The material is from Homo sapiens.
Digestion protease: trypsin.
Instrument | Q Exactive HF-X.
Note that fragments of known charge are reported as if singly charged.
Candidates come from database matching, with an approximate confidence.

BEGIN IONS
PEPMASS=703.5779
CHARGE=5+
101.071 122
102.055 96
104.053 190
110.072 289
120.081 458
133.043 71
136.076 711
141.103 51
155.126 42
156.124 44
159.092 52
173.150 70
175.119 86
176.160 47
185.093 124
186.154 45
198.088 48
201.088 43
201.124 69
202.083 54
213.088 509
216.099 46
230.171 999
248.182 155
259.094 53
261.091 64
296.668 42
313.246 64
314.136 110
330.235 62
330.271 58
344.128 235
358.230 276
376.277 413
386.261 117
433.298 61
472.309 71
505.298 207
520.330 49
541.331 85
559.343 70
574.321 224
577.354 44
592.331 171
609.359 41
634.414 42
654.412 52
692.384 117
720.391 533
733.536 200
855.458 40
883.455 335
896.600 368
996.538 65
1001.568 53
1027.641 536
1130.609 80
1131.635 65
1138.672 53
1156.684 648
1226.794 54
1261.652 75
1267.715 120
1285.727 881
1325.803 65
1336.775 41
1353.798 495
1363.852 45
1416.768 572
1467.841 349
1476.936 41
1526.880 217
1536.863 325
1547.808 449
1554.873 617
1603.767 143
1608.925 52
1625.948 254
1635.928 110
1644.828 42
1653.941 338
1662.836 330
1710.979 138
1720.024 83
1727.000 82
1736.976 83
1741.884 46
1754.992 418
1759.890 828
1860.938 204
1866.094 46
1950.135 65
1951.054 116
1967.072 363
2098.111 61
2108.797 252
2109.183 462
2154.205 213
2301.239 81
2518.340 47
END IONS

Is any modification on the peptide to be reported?
Reportable modification: yes; a TMT 6/10/11-plex tag on the N-terminus, a TMT 6/10/11-plex tag on K7, a TMT 6/10/11-plex tag on K20 and a TMT 6/10/11-plex tag on K21.

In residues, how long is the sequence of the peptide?
Length: 21 residues.

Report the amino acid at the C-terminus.
Lysine, written K.

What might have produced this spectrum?
  (tmt)-QFSQYIK(tmt)NSVTPDMMEEMYK(tmt)K(tmt)	99%

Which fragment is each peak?
| m/z | ion |
|---|---|
| 376.277 | y1 |
| 733.536 | y2 |
| 896.600 | y3 |
| 1027.641 | y4 |
| 1156.684 | y5 |
| 1285.727 | y6 |
| 1416.768 | y7 |
| 1547.808 | y8 |
| 1662.836 | y9 |
| 1759.890 | y10 |
| 1860.938 | y11 |
| 2518.340 | y15 |
| 358.230 | b1 |
| 505.298 | b2 |
| 592.331 | b3 |
| 720.391 | b4 |
| 883.455 | b5 |
| 996.538 | b6 |
| 1353.798 | b7 |
| 1467.841 | b8 |
| 1554.873 | b9 |
| 1653.941 | b10 |
| 1754.992 | b11 |
| 1967.072 | b13 |
| 2098.111 | b14 |
| 1138.672 | y5-H2O |
| 1267.715 | y6-H2O |
| 1644.828 | y9-H2O |
| 1741.884 | y10-H2O |
| 574.321 | b3-H2O |
| 1336.775 | b7-NH3 |
| 1536.863 | b9-H2O |
| 1635.928 | b10-H2O |
| 1736.976 | b11-H2O |
| 330.235 | a1 |
| 855.458 | a5 |
| 1325.803 | a7 |
| 1526.880 | a9 |
| 1625.948 | a10 |
| 1727.000 | a11 |
| 185.093 | int(PD-CO) |
| 198.088 | int(SQ-H2O) |
| 201.124 | int(VT) |
| 202.083 | int(NS) |
| 213.088 | int(PD) |
| 216.099 | int(SQ) |
| 259.094 | int(EE) |
| 261.091 | int(ME) |
| 314.136 | int(TPD) |
| 344.128 | int(PDM) |
| 472.309 | int(K(tmt)N) |
| 541.331 | int(K(tmt)NS-H2O) |
| 559.343 | int(K(tmt)NS) |
| 634.414 | int(YIK(tmt)) |
| 101.071 | imm Q |
| 102.055 | imm E |
| 104.053 | imm M |
| 120.081 | imm F |
| 136.076 | imm Y |
| 230.171 | whole tag |

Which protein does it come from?
Large ribosomal subunit protein uL18 (RPL5, P46777), residues 222 to 242.

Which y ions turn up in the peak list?
y1, y2, y3, y4, y5, y6, y7, y8, y9, y10, y11 and y15.

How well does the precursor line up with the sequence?
The m/z calculates to 703.5779, so the error is +0.1 ppm.